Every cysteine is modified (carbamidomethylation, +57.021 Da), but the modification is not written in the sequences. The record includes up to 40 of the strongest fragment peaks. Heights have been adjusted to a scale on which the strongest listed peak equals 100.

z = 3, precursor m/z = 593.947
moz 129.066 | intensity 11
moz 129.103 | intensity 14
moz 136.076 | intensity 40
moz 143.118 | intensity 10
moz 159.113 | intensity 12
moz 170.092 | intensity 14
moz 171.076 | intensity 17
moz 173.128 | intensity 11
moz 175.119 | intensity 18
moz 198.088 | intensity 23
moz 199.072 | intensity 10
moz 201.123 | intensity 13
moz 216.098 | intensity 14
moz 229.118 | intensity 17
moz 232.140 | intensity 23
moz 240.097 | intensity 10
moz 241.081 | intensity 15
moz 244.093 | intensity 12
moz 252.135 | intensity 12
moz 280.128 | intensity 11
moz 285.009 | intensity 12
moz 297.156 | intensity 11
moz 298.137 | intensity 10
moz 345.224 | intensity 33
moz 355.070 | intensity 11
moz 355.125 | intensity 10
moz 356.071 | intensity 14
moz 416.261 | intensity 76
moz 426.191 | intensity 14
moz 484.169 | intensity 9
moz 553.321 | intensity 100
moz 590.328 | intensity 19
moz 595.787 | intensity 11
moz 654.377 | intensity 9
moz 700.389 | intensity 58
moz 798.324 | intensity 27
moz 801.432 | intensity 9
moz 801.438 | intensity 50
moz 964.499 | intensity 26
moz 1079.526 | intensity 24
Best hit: QSVEEQDYTFHALGR (prob. 0.99)
Elemental formula: C77H114N22O27
Calculated mass: 1778.8224 Da
Share of listed intensity explained: 71%
Cleavages seen: 10 of 14
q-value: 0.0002
Neutral mass: 1778.819 Da
Peaks accounted for:
m/z 175.119: y_1
m/z 232.140: y_2
m/z 345.224: y_3
m/z 416.261: y_4
m/z 553.321: y_5
m/z 700.389: y_6
m/z 801.438: y_7
m/z 964.499: y_8
m/z 1079.526: y_9
m/z 216.098: b_2
m/z 595.787: y_10-NH3²⁺
m/z 198.088: b_2-H2O
m/z 199.072: b_2-NH3
m/z 297.156: b_3-H2O
m/z 298.137: b_3-NH3
m/z 798.324: b_7-H2O
m/z 201.123: int. VE-CO
m/z 229.118: int. VE
m/z 244.093: int. QD
m/z 136.076: immonium Y

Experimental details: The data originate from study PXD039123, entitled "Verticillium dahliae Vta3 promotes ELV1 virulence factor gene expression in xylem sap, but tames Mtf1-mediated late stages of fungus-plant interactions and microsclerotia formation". The material is from Verticillium dahliae JR2. Experimental condition: strain: JR2; material: mycelium; medium: potato dextrose medium; time: 5 days growth; extract: GFP-Trap pull-down eluate. The protease here was trypsin. The peptides were measured on Q Exactive HF. Peaks come from MaxQuant's processed lists, in which most multiply charged fragments are given as 1+.